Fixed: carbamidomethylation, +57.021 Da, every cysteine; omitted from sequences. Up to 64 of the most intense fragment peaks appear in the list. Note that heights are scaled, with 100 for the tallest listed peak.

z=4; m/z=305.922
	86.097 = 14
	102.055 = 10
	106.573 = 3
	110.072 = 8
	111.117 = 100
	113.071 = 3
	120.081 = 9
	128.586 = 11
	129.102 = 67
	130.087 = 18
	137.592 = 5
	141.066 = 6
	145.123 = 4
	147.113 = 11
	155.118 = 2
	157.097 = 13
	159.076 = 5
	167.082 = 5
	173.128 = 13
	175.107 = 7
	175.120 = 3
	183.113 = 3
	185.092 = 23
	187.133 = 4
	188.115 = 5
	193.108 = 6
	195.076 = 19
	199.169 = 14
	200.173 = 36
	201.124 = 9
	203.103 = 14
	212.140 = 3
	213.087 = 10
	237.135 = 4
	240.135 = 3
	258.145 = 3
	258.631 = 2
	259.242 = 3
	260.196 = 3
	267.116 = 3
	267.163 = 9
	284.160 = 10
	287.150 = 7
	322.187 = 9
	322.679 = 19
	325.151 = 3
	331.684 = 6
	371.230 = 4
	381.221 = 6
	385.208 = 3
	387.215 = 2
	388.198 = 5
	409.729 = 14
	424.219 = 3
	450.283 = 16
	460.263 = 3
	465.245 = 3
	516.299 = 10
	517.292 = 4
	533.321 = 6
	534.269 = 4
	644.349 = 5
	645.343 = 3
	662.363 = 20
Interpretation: TTVTGVEMVRK
Confidence: 99%
Other candidates: none
Calculated monoisotopic mass: 1219.6595 Da
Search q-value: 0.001
From protein: Elongation factor Tu (tuf, A0A2T6T270)
Protein positions: 12-22
Order taken from the database: M8-R10
Peaks accounted for:
	86.097 = 14 "unknown"
	102.055 = 10 "immonium E"
	106.573 = 3 "unknown"
	110.072 = 8 "unknown"
	111.117 = 100 "unknown"
	113.071 = 3 "unknown"
	120.081 = 9 "unknown"
	128.586 = 11 "unknown"
	129.102 = 67 "y1-H2O+"
	130.087 = 18 "y1-NH3+"
	137.592 = 5 "unknown"
	141.066 = 6 "unknown"
	145.123 = 4 "unknown"
	147.113 = 11 "y1+"
	155.118 = 2 "unknown"
	157.097 = 13 "unknown"
	159.076 = 5 "unknown"
	167.082 = 5 "unknown"
	173.128 = 13 "unknown"
	175.107 = 7 "a2+"
	175.120 = 3 "unknown"
	183.113 = 3 "unknown"
	185.092 = 23 "b2-H2O+"
	187.133 = 4 "unknown"
	188.115 = 5 "unknown"
	193.108 = 6 "unknown"
	195.076 = 19 "unknown"
	199.169 = 14 "unknown"
	200.173 = 36 "unknown"
	201.124 = 9 "unknown"
	203.103 = 14 "b2+"
	212.140 = 3 "unknown"
	213.087 = 10 "unknown"
	237.135 = 4 "unknown"
	240.135 = 3 "internal-VTG-H2O"
	258.145 = 3 "internal-VTG"
	258.631 = 2 "unknown"
	259.242 = 3 "unknown"
	260.196 = 3 "unknown"
	267.116 = 3 "unknown"
	267.163 = 9 "y4++"
	284.160 = 10 "b3-H2O+"
	287.150 = 7 "unknown"
	322.187 = 9 "unknown"
	322.679 = 19 "y5-H2O++"
	325.151 = 3 "unknown"
	331.684 = 6 "y5++"
	371.230 = 4 "unknown"
	381.221 = 6 "y6++"
	385.208 = 3 "b4-H2O+"
	387.215 = 2 "internal-MVR"
	388.198 = 5 "unknown"
	409.729 = 14 "y7++"
	424.219 = 3 "unknown"
	450.283 = 16 "unknown"
	460.263 = 3 "y8++"
	465.245 = 3 "unknown"
	516.299 = 10 "y4-NH3+"
	517.292 = 4 "unknown"
	533.321 = 6 "y4+"
	534.269 = 4 "unknown"
	644.349 = 5 "y5-H2O+"
	645.343 = 3 "y5-NH3+"
	662.363 = 20 "y5+"

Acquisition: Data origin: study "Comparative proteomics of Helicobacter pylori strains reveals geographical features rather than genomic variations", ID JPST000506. Sample conditions: organism: Helicobacter pylori. The protease here was trypsin.